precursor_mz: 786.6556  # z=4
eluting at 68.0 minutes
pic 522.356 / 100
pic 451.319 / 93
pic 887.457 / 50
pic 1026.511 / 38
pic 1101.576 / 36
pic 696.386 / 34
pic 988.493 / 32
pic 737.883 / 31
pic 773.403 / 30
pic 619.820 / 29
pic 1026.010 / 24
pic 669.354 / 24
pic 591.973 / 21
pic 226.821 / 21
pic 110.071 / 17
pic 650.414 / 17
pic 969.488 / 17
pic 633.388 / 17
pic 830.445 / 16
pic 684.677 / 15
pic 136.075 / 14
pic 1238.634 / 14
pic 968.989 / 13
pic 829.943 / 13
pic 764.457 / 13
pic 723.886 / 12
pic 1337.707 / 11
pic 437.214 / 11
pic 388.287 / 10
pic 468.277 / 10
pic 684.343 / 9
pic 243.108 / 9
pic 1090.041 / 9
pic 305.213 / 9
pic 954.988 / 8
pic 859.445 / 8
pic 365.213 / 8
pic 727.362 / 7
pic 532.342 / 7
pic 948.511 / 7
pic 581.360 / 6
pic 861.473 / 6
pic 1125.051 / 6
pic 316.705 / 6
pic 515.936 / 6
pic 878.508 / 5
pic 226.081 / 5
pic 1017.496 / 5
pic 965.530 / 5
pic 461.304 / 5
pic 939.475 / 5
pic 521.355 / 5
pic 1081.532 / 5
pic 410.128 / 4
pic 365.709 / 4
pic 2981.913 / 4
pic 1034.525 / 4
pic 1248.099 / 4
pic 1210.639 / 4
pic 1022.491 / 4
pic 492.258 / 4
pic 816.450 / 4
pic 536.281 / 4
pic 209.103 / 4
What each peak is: 451.32 = y1 | 522.36 = y2 | 650.41 = y3 | 764.46 = y4 | 965.53 = y6 | 468.28 = b1 | 581.36 = b2 | 696.39 = b3 | 859.45 = b4 | 988.49 = b5 | 1101.58 = b6 | 1238.63 = b7 | 619.82 = b7^2 | 1337.71 = b8 | 669.35 = b8^2 | 737.88 = b9^2 | 492.26 = b9^3 | 773.40 = b10^2 | 515.94 = b10^3 | 829.94 = b11^2 | 887.46 = b12^2 | 591.97 = b12^3 | 968.99 = b13^2 | 1026.01 = b14^2 | 684.34 = b14^3 | 1090.04 = b15^2 | 633.39 = y3-NH3 | 861.47 = y5-NH3 | 948.51 = y6-NH3 | 1017.50 = b14-NH3^2 | 1081.53 = b15-NH3^2 | 1125.05 = b16-NH3^2 | 1210.64 = a7 | 209.10 = internal-HA | 243.11 = internal-NQ | 437.21 = internal-HALD | 110.07 = imm. H | 136.08 = imm. Y | 305.21 = cleaved tag | 684.68 = b14^3+i | 830.45 = b11^2+i | 969.49 = b13^2+i | 1026.51 = b14^2+i
Putative IDs:
* [TMTpro]-YIDYELHVHALDYNQSNNQAK[TMTpro] | 0.99
Calculated monoisotopic mass: 3142.5969 Da | Backbone bonds with an ion: 19 of 20 | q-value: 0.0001 | Source protein: KAP NTPase domain-containing protein (Bd0194, Q6MR98) | Protein's organism: Bdellovibrio bacteriovorus | Order taken from the database: S16-N17

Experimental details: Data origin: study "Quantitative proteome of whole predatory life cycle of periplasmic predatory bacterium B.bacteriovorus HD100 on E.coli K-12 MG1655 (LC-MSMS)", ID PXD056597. Sample species: Bdellovibrio bacteriovorus HD100. Proteolytic enzyme: trypsin. Instrument used: Orbitrap Fusion Lumos.